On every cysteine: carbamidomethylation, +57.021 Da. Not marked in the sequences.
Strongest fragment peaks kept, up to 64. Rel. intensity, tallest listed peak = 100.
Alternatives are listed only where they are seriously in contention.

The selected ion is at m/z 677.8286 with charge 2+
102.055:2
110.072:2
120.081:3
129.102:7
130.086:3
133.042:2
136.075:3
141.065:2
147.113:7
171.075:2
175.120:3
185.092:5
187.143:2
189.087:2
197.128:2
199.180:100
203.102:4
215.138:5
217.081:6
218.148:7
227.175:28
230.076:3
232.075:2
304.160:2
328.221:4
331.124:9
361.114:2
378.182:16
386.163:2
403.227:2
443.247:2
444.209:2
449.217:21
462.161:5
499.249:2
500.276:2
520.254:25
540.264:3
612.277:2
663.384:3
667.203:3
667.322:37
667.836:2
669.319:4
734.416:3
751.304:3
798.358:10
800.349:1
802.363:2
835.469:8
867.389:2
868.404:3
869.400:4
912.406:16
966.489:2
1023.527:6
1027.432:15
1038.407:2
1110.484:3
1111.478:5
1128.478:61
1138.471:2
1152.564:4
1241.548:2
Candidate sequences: {"LITDNMFAACAK": "99%"}
Monoisotopic mass: 1353.6421 Da
Precursor error: +0.4 ppm
Explained intensity: 83%
Observed mass: 1353.643 Da
Order not shown by the fragments: none
Peak identities:
imm. F	120.08
y1-H2O+	129.10
y1-NH3+	130.09
imm. C(cam)	133.04
y1+	147.11
int. IT-CO	187.14
int. TD-CO	189.09
int. IT-H2O	197.13
a2+	199.18
int. IT	215.14
int. TD	217.08
y2+	218.15
b2+	227.18
int. DN	230.08
int. AC	232.08
b3+	328.22
int. TDN	331.12
int. DNM	361.11
y3+	378.18
b4+	443.25
int. ITDN	444.21
y4+	449.22
int. TDNM	462.16
y5+	520.25
b5-NH3+	540.26
y11-H2O++	612.28
y6+	667.32
precursor-NH3++	669.32
y7+	798.36
y8+	912.41
y9+	1027.43
y10+	1128.48
y11+	1241.55
Likely co-fragmented peptide: TTEGMTAFIVER, 2+, precursor 677.84. Ions: y1+ 175.12, b2+ 203.10, y2+ 304.16, y3+ 403.23, y5+ 663.38, y6+ 734.42, y7+ 835.47, y9+ 1023.53, y10+ 1152.56

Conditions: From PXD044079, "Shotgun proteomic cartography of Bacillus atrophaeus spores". The biological source of the sample is Bacillus atrophaeus ATCC 9372. The sample: strain: ATCC 9372; material: spores; extract: SDS-PAGE single band, trypsin digest. Proteins were proteolysed with trypsin. Instrument for these spectra: Q Exactive HF.